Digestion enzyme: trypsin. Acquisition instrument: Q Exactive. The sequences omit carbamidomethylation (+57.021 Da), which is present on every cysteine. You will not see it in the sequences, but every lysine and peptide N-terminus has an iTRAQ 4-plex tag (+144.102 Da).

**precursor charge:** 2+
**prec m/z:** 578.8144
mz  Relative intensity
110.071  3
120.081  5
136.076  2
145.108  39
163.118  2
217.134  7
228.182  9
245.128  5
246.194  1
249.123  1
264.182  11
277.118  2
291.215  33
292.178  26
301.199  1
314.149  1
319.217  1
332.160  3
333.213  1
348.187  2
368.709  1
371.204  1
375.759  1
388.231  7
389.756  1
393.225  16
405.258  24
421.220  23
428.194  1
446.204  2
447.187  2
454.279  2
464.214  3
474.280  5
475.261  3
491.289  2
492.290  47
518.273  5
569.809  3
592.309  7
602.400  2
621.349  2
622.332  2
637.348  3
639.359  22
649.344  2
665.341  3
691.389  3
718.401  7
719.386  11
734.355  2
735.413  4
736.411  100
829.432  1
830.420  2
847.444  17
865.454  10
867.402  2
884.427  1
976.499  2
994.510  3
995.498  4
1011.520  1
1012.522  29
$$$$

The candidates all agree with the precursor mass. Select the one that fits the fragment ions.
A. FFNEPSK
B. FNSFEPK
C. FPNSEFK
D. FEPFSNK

The peptide is FEPFSNK (D). b and y ion matches: 3 for A, 3 for B, 3 for C and 11 for D.

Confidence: 0.99
Interpreted peaks: {"120.081": "imm F", "145.108": "cleaved tag", "217.134": "internal-PF-CO", "245.128": "internal-PF", "264.182": "a1", "291.215": "y1", "292.178": "b1", "314.149": "internal-PFS-H2O", "332.160": "internal-PFS", "368.709": "y5^2", "388.231": "y2-NH3", "393.225": "a2", "405.258": "y2", "421.220": "b2", "446.204": "internal-PFSN", "474.280": "y3-H2O", "475.261": "y3-NH3", "492.290": "y3", "518.273": "b3", "569.809": "p-H2O^2", "621.349": "y4-H2O", "622.332": "y4-NH3", "637.348": "a4", "639.359": "y4", "665.341": "b4", "718.401": "y5-H2O", "719.386": "y5-NH3", "736.411": "y5", "847.444": "y6-H2O", "865.454": "y6"}